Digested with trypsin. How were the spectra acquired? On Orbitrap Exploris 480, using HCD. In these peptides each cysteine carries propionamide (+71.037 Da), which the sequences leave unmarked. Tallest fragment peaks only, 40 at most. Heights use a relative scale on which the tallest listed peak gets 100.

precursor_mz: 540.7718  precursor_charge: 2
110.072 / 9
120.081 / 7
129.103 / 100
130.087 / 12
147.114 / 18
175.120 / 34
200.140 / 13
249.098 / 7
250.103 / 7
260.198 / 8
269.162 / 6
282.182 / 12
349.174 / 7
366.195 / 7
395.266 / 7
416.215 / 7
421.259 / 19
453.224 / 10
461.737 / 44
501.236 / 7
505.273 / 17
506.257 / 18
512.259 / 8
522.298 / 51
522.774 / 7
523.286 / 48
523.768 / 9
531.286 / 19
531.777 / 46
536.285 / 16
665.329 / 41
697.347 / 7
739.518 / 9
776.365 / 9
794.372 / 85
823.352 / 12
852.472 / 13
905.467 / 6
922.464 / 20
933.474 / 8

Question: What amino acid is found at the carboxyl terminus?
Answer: R, that is, arginine.

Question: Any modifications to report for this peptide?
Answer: No, none to report.

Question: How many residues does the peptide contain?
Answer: The peptide has 9 residues.

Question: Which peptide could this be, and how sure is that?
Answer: {"GTKEEDFVR": "99%"}

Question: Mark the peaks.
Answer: y1 at 175.120, y3 at 421.259, y4 at 536.285, y5 at 665.329, y6 at 794.372, y7 at 922.464, y7^2 at 461.737, y8^2 at 512.259, b4 at 416.215, y6-H2O at 776.365, y7-NH3^2 at 453.224, b3-H2O at 269.162, imm F at 120.081